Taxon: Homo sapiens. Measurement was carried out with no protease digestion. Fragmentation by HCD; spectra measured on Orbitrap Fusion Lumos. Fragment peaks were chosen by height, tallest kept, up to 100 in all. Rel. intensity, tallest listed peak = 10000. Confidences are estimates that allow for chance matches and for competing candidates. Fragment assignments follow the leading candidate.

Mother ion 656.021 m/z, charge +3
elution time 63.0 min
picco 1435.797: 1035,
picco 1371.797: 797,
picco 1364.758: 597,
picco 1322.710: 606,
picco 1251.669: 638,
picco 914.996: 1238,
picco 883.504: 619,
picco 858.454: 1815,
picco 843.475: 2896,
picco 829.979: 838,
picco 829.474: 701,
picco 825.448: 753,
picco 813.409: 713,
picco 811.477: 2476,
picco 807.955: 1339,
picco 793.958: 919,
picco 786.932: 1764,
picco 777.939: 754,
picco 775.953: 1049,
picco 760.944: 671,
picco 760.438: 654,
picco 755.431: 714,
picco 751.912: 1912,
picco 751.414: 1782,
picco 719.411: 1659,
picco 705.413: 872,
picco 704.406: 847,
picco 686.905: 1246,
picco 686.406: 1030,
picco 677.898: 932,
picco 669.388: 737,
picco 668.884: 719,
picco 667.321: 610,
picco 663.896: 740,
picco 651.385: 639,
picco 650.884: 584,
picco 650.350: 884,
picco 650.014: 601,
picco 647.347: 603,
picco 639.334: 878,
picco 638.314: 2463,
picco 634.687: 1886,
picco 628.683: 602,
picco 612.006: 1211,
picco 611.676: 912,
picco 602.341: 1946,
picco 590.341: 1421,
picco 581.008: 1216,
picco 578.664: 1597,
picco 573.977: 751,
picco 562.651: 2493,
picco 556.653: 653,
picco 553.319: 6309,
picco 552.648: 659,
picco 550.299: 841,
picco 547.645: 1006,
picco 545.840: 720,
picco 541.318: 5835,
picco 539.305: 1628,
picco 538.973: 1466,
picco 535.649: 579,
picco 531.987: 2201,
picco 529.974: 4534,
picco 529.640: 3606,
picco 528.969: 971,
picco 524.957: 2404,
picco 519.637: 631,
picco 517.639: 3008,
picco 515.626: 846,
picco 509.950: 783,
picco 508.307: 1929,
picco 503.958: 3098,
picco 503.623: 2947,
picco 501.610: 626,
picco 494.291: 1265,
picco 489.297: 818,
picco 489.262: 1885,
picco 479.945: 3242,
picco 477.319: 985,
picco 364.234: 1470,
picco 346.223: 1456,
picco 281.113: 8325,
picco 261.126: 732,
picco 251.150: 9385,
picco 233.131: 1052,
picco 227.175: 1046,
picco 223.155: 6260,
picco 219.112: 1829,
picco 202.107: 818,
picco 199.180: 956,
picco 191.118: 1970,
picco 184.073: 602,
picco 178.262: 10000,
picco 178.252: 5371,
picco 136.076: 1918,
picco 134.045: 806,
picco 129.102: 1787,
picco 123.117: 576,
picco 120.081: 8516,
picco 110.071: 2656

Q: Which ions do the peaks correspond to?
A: imm. H = 110.07; imm. F = 120.08; y_1 = 134.05; imm. Y = 136.08; a_2 = 223.16; b_2 = 251.15; y_2 = 281.11; b_3-18 = 346.22; b_3 = 364.23; b_4 = 477.32; b_9^2 = 545.84; prec-64^3 = 634.69; prec-18^3 = 650.01; prec-17^3 = 650.35; b_11-18^2 = 668.88; b_11-17^2 = 669.39; b_11^2 = 677.90; b_12^2 = 751.41; b_12^2 13C = 751.91; b_13^2 = 807.96; b_14^2 = 843.48; y_14^2 = 858.45; y_15^2 = 915.00

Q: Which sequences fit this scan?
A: HLLILRDTKTYM[Oxidation]LAFD (99%)

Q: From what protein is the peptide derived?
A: Alpha-1-acid glycoprotein 1 (ORM1, P02763), residues 118 to 133.

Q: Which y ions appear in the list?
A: y1, y2, y14 and y15.